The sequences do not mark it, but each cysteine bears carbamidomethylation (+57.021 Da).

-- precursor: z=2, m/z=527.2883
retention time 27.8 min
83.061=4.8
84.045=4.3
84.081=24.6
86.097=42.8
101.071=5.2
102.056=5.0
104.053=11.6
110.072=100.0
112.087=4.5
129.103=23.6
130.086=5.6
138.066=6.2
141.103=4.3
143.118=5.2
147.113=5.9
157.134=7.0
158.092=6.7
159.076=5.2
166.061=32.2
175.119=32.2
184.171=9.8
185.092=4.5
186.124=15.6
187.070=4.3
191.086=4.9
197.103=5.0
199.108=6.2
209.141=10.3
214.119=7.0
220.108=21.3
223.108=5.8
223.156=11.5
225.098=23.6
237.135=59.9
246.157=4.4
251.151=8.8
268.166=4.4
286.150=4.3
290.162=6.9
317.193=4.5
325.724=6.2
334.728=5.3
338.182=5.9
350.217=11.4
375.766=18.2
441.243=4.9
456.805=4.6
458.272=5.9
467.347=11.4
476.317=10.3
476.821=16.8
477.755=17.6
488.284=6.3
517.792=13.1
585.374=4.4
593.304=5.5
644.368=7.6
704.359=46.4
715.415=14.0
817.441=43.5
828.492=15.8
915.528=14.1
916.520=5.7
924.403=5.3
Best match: VHISELAER [99%]
Modifications: none; Elemental formula: C45H76N14O15; Monoisotopic mass: 1052.5615 Da; Precursor mass error: +0.6 ppm; Explained intensity: 49%; Protein match: 30S ribosomal protein S1 (rpsA, A0ABY6I3I2)
Peak labels:
  175.119 y1
  488.284 y4
  704.359 y6
  817.441 y7
  477.755 y8 2+
  237.135 b2
  350.217 b3
  158.092 y1-NH3
  286.150 y2-H2O
  209.141 a2
  223.156 internal-HI-CO
  251.151 internal-HI
  338.182 internal-HIS
  84.045 E-H2O immonium
  86.097 L/I immonium
  102.056 E immonium
  110.072 H immonium
  112.087 R-NH3 immonium

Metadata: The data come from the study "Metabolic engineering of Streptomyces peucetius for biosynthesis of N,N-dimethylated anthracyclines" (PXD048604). Species of origin: Streptomyces peucetius subsp. caesius. Protein digestion was performed with trypsin. MS/MS on Q Exactive HF, fragmentation by HCD.